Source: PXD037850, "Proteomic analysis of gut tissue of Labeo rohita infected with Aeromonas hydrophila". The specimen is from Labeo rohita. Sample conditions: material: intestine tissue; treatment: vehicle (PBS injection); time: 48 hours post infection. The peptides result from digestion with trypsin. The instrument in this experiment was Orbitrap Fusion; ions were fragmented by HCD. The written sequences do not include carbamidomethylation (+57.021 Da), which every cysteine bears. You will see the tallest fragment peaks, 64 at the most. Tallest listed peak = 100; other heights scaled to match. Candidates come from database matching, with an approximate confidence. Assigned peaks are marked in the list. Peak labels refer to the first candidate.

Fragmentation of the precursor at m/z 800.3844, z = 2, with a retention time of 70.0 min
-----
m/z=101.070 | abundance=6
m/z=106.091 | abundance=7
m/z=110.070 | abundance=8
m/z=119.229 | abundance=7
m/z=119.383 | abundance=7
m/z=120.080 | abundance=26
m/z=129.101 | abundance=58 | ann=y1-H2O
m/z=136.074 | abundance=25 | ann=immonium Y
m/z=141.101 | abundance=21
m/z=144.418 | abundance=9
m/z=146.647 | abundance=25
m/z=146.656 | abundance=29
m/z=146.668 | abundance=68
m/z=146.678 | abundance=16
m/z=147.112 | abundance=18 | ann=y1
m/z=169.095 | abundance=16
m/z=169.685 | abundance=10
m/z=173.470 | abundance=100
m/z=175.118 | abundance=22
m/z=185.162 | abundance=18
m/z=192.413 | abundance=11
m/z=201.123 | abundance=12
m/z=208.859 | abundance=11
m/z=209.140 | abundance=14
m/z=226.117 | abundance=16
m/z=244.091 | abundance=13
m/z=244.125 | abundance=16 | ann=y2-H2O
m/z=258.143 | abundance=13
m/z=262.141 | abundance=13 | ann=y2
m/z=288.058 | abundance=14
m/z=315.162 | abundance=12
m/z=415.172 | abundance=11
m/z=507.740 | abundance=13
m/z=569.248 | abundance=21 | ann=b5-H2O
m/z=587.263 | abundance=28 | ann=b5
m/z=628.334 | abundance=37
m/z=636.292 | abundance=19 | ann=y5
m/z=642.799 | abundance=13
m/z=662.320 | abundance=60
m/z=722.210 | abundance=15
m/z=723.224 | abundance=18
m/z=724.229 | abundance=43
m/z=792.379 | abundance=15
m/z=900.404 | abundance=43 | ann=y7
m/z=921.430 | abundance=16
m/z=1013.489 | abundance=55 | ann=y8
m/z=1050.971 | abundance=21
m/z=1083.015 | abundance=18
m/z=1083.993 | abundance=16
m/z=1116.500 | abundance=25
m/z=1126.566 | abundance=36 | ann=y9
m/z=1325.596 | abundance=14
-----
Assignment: DDDKLLTYLCTDK
ID confidence: confident, 99%
Other candidates: none
Modified residues: only the fixed ones
Molecular formula: C68H110N16O26S
Calculated mass: 1598.7498 Da
Mass error: +2.8 ppm
Share of listed intensity explained: 28%
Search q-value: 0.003
Precursor neutral mass: 1598.754 Da
Order not fixed by the main ion series: D1-K4, T7-Y8, L9-T11